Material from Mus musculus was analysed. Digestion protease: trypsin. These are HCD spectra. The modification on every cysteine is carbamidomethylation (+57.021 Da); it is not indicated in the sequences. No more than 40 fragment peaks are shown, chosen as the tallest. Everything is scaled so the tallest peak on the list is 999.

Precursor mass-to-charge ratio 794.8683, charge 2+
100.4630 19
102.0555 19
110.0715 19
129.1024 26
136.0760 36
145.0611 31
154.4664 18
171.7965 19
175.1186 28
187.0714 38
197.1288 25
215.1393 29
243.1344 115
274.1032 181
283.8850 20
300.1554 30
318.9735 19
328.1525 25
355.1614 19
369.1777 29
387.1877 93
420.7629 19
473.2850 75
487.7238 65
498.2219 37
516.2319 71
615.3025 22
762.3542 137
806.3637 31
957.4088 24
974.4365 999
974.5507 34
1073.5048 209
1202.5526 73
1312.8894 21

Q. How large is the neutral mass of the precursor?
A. A neutral mass of 1587.722 Da follows from (m/z − 1.00728) × 2.

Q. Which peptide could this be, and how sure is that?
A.
  SGELEVPDCEGLQR (very high)

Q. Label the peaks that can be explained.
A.
m/z 175.1186: y1
m/z 473.2850: y4
m/z 762.3542: y6
m/z 974.4365: y8
m/z 487.7238: y8^2
m/z 1073.5048: y9
m/z 1202.5526: y10
m/z 145.0611: b2
m/z 274.1032: b3
m/z 387.1877: b4
m/z 516.2319: b5
m/z 615.3025: b6
m/z 957.4088: y8-NH3
m/z 369.1777: b4-H2O
m/z 498.2219: b5-H2O
m/z 187.0714: int. GE
m/z 197.1288: int. VP
m/z 215.1393: int. EL-CO
m/z 243.1344: int. EL
m/z 300.1554: int. GEL
m/z 102.0555: imm. E

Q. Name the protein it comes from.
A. Protein spinster homolog 1 (Spns1, Q8R0G7), residues 36 to 49.

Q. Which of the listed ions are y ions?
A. y1, y4, y6, y8, y9 and y10.

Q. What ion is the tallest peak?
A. Peak at m/z 974.4365, assigned y8: the last 8 residues (PDCEGLQR), charge 1+.